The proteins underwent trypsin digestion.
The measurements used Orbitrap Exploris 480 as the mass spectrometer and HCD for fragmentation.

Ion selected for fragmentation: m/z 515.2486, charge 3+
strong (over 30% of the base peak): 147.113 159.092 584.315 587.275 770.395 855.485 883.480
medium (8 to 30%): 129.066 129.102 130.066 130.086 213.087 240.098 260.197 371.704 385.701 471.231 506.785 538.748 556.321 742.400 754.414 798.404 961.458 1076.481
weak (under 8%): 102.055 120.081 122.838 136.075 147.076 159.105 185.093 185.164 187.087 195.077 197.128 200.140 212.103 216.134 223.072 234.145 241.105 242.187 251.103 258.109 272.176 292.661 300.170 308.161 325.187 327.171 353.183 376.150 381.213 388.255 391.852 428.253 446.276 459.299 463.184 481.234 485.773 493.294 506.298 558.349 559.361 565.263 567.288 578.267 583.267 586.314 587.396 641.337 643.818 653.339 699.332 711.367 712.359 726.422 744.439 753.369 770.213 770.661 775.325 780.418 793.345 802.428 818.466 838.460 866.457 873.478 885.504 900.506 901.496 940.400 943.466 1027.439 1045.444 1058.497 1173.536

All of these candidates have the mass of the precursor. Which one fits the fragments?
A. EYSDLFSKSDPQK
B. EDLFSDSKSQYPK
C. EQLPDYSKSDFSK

C; EQLPDYSKSDFSK. In terms of matched b and y ions, the counts are 1 for A, 1 for B and 14 for C.

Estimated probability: 99%
Peak labels: 102.055 [a1] | 120.081 [immonium F] | 129.102 [y1-H2O] | 130.086 [y1-NH3] | 136.075 [immonium Y] | 147.113 [y1] | 216.134 [y2-H2O] | 234.145 [y2] | 240.098 [b2-H2O] | 258.109 [b2] | 353.183 [b3-H2O] | 376.150 [internal PDY] | 381.213 [y3] | 391.852 [y10+++] | 463.184 [internal PDYS] | 481.234 [b8++] | 538.748 [y9++] | 565.263 [b5-H2O] | 578.267 [y10-H2O++] | 583.267 [b5] | 587.275 [y10++] | 643.818 [y11++] | 699.332 [y12-NH3++] | 711.367 [y6] | 798.404 [y7] | 961.458 [b8] | 1076.481 [y9] | 1173.536 [y10]
Probably mixed in: REGQLWIK (2+, m/z 515.30): 260.197 [y2] | 446.276 [y3] | 471.231 [b4] | 559.361 [y4] | 584.315 [b5] | 744.439 [y6] | 770.395 [b6] | 873.478 [y7] | 883.480 [b7]